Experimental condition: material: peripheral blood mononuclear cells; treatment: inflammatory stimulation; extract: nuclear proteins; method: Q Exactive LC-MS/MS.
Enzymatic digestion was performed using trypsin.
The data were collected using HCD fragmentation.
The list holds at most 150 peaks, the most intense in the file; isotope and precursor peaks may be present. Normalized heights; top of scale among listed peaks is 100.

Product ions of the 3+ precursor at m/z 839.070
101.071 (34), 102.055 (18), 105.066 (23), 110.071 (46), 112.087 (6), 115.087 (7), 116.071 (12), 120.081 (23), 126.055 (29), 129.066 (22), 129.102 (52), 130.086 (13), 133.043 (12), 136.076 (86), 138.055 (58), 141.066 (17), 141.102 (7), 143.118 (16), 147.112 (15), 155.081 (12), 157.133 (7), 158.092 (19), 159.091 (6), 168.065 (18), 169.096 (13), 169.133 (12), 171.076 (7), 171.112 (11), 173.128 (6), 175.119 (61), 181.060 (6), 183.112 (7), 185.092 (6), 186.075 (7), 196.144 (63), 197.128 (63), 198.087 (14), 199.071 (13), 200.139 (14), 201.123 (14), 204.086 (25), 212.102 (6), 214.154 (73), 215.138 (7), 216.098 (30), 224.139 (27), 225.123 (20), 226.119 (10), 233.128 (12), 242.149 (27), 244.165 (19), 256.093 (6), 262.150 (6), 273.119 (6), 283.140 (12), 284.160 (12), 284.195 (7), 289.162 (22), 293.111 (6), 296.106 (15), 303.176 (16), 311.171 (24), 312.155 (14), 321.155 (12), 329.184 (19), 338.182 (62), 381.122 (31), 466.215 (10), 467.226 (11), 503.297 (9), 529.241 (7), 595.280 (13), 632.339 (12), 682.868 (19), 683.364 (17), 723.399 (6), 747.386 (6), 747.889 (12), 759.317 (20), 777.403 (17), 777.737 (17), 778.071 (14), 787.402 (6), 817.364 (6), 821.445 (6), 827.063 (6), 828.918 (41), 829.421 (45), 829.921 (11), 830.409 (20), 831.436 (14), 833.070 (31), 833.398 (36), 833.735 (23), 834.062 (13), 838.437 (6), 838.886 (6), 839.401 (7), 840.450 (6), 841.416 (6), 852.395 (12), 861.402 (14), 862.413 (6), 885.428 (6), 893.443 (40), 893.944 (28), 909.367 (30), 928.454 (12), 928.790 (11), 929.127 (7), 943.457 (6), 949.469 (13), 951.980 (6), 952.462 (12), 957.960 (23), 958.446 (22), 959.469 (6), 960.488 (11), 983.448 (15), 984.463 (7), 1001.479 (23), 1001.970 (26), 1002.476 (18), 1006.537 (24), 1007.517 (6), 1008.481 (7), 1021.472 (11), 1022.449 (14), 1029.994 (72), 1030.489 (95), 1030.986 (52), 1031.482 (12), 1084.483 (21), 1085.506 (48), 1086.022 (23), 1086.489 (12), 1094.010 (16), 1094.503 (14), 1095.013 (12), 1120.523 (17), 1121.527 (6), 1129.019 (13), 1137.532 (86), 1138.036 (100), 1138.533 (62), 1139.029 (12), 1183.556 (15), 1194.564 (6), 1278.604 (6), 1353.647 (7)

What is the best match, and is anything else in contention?
- QLSQGSEEYETTRGQILQEYR [near certain]

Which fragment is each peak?
1138.036 -> y19++ 13C | 1030.489 -> y17++ 13C | 1137.532 -> y19++ | 136.076 -> immonium Y | 214.154 -> a2 | 1029.994 -> y17++ | 1138.533 -> y19++ 13C2 | 338.182 -> y2 | 175.119 -> y1 | 1030.986 -> y17++ 13C2 | 1085.506 -> y18-NH3++ | 829.421 -> y13++ 13C | 828.918 -> y13++ | 893.443 -> y14++ | 833.398 -> prec-H2O+++ 13C | 101.071 -> a1 | 833.070 -> prec-H2O+++ | 216.098 -> SQ internal | 893.944 -> y14++ 13C | 224.139 -> b2-H2O | 242.149 -> b2 | 311.171 -> b3-H2O | 1006.537 -> y8 | 833.735 -> prec-H2O+++ 13C2 | 957.960 -> y15++ | 1001.479 -> y16++ | 225.123 -> b2-NH3 | 682.868 -> y11++ | 329.184 -> b3 | 158.092 -> y1-NH3 | 102.055 -> immonium E | 683.364 -> y11++ 13C | 1094.010 -> y18++ | 1022.449 -> b9 | 198.087 -> SQ-H2O internal | 312.155 -> b3-NH3 | 1094.503 -> y18++ 13C | 201.123 -> LS internal | 1129.019 -> y19-NH3++ | 595.280 -> y4 | 952.462 -> b17-NH3++ | 1031.482 -> y17++ 13C3 | 1095.013 -> y18++ 13C2 | 1139.029 -> y19++ 13C3 | 632.339 -> y10++ | 321.155 -> y2-NH3 | 1021.472 -> y17-NH3++ | 467.226 -> y3 | 829.921 -> y13++ 13C2 | 183.112 -> LS-H2O internal | 273.119 -> SQG internal | 821.445 -> y6 | 747.386 -> y12++ | 112.087 -> immonium R-NH3 | 173.128 -> LS-CO internal | 293.111 -> EY internal

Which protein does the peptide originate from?
RNA polymerase II elongation factor ELL (ELL, P55199), residues 559 to 579.

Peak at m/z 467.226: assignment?
The signal at m/z 467.226 corresponds to y3, namely the last 3 residues (EYR), charge 1+.

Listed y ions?
y1, y2, y3, y4, y6, y8, y10, y11, y12, y13, y14, y15, y16, y17, y18 and y19.

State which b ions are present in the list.
b2, b3 and b9.